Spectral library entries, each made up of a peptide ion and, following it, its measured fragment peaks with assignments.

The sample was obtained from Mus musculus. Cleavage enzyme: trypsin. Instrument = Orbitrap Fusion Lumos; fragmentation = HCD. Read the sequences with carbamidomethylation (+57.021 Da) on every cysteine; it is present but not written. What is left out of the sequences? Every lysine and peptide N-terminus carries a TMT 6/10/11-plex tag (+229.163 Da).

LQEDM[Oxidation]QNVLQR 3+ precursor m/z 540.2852
m/z 120.081 (I 5)
m/z 175.119 (I 33) <y1>
m/z 178.201 (I 14)
m/z 181.061 (I 5)
m/z 182.045 (I 5)
m/z 186.124 (I 4)
m/z 199.071 (I 5)
m/z 226.082 (I 5)
m/z 227.066 (I 5)
m/z 230.170 (I 23) <intact tag>
m/z 242.150 (I 6) <internal LQ>
m/z 243.109 (I 4) <internal QN>
m/z 268.140 (I 5)
m/z 269.125 (I 7)
m/z 286.151 (I 21) <y2-NH3>
m/z 303.178 (I 24) <y2>
m/z 315.259 (I 10) <a1>
m/z 343.254 (I 34) <b1>
m/z 360.281 (I 10)
m/z 369.178 (I 6)
m/z 376.276 (I 21)
m/z 390.216 (I 4)
m/z 399.221 (I 24)
m/z 408.227 (I 19)
m/z 416.262 (I 59) <y3>
m/z 443.318 (I 6) <a2>
m/z 447.313 (I 4)
m/z 454.738 (I 9)
m/z 463.743 (I 7)
m/z 471.313 (I 51) <b2>
m/z 477.323 (I 4)
m/z 489.360 (I 7)
m/z 494.134 (I 7)
m/z 512.251 (I 6)
m/z 515.330 (I 41) <y4>
m/z 525.314 (I 6)
m/z 572.360 (I 13) <a3>
m/z 583.329 (I 8) <b3-NH3>
m/z 586.412 (I 9)
m/z 590.408 (I 7)
m/z 595.320 (I 7)
m/z 600.356 (I 34) <b3>
m/z 612.346 (I 10) <y5-NH3>
m/z 617.382 (I 9)
m/z 621.376 (I 5)
m/z 629.373 (I 51) <y5>
m/z 640.340 (I 6)
m/z 643.397 (I 6)
m/z 657.277 (I 11)
m/z 689.477 (I 4)
m/z 697.371 (I 13) <b4-H2O>
m/z 715.382 (I 100) <b4>
m/z 718.393 (I 5)
m/z 723.377 (I 7)
m/z 736.404 (I 10)
m/z 739.420 (I 4)
m/z 740.405 (I 27) <y6-NH3>
m/z 742.367 (I 8)
m/z 757.431 (I 27) <y6>
m/z 770.361 (I 8)
m/z 798.419 (I 13) <b5-CH4SO>
m/z 862.417 (I 15) <b5>
m/z 1014.487 (I 8)
m/z 1104.515 (I 5) <b7>
ID confidence: 99%

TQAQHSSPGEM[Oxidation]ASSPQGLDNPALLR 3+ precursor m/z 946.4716
m/z 155.081 (I 6) <internal PG>
m/z 175.119 (I 12) <y1>
m/z 178.204 (I 13)
m/z 226.118 (I 8) <internal PQ>
m/z 230.170 (I 7) <intact tag>
m/z 283.140 (I 7) <internal PQG>
m/z 284.124 (I 16) <internal PGE>
m/z 288.203 (I 6) <y2>
m/z 331.218 (I 7) <b1>
m/z 367.161 (I 9)
m/z 384.222 (I 6)
m/z 398.219 (I 12) <b5²⁺>
m/z 427.737 (I 5)
m/z 431.159 (I 11) <internal PGEM[Oxidation]>
m/z 432.730 (I 15) <b6-H2O²⁺>
m/z 441.735 (I 12) <b6²⁺>
m/z 459.276 (I 15) <b2>
m/z 476.246 (I 21) <b7-H2O²⁺>
m/z 485.251 (I 10) <b7²⁺>
m/z 502.197 (I 5) <internal PGEM[Oxidation]A>
m/z 502.318 (I 7) <a3>
m/z 511.251 (I 7) <internal PQGLD>
m/z 530.313 (I 25) <b3>
m/z 547.340 (I 9)
m/z 552.351 (I 5) <y5-NH3>
m/z 562.288 (I 7) <b9²⁺>
m/z 569.376 (I 27) <y5>
m/z 612.812 (I 8)
m/z 626.810 (I 18) <b10²⁺>
m/z 630.377 (I 14) <a4>
m/z 658.372 (I 77) <b4>
m/z 666.394 (I 7) <y6-NH3>
m/z 668.328 (I 11)
m/z 683.419 (I 71) <y6>
m/z 700.328 (I 9) <b11²⁺>
m/z 703.847 (I 5)
m/z 735.845 (I 5) <b12²⁺>
m/z 738.357 (I 5)
m/z 767.435 (I 13) <a5>
m/z 795.431 (I 43) <b5>
m/z 798.446 (I 18) <y7>
m/z 854.467 (I 10) <a6>
m/z 864.452 (I 9) <b6-H2O>
m/z 882.462 (I 36) <b6>
m/z 911.530 (I 8) <y8>
m/z 933.473 (I 5)
m/z 941.499 (I 18) <a7>
m/z 951.484 (I 22) <b7-H2O>
m/z 968.551 (I 42) <y9>
m/z 969.494 (I 42) <b7>
m/z 1079.585 (I 11) <y10-NH3>
m/z 1096.609 (I 11) <y10>
m/z 1176.644 (I 6) <y11-NH3>
m/z 1193.663 (I 100) <y11>
m/z 1252.609 (I 8) <b10>
m/z 1280.695 (I 33) <y12>
m/z 1367.727 (I 33) <y13>
m/z 1438.763 (I 16) <y14>
m/z 1439.768 (I 16) <y14 13C>
m/z 1521.803 (I 9) <y15-CH4SO>
m/z 1522.804 (I 11) <y15-CH4SO 13C>
m/z 1708.865 (I 7)
m/z 1804.918 (I 7) <y18-CH4SO>
m/z 1805.919 (I 10) <y18-CH4SO 13C>
ID confidence: 99%